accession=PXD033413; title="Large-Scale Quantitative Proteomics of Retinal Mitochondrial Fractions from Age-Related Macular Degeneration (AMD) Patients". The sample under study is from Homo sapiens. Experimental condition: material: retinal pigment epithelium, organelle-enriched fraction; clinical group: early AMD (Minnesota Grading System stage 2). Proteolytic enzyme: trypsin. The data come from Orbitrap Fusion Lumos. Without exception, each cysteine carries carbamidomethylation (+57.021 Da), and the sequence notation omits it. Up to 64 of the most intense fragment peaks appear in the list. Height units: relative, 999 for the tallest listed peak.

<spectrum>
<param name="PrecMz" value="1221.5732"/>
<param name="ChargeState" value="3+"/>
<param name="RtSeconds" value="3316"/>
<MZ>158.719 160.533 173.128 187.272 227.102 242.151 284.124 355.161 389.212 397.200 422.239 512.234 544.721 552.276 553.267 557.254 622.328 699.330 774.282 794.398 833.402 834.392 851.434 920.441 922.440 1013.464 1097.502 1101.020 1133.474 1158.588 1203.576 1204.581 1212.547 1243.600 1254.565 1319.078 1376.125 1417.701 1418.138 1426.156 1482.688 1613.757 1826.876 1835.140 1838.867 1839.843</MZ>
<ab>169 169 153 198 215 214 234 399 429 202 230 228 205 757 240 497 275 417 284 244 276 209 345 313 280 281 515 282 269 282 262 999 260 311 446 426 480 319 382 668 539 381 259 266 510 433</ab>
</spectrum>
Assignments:
m/z 422.239: y3
m/z 622.328: y5
m/z 851.434: y7
m/z 1204.581: y10
m/z 1613.757: y14
m/z 1838.867: y17
m/z 1254.565: y24 2+
m/z 1319.078: y25 2+
m/z 1426.156: y27 2+
m/z 1482.688: y28 2+
m/z 699.330: b7
m/z 833.402: y7-H2O
m/z 834.392: y7-NH3
m/z 553.267: b6-H2O
m/z 794.398: b8-H2O
m/z 173.128: a2
m/z 227.102: int PE
m/z 242.151: int QI
m/z 284.124: int GPE
m/z 355.161: int PEQ
Assignment: LSSGPEQITLEASSTEGHPGAPSPQHTDQTEAFQK, fairly confident, 90%
Mods: none; Bond coverage: 10 of 34; Source protein: Pyridoxal-dependent decarboxylase domain-containing protein 1 (PDXDC1, Q6P996); Residues: 735-769; Taxon: Homo sapiens; Neutral mass: 3661.698 Da; Order not fixed by the main ion series: L1-Q7, T9-L10, A12-H18, P19-A21, P22-Q25, H26-D28, Q29-T30, E31-A32, F33-K35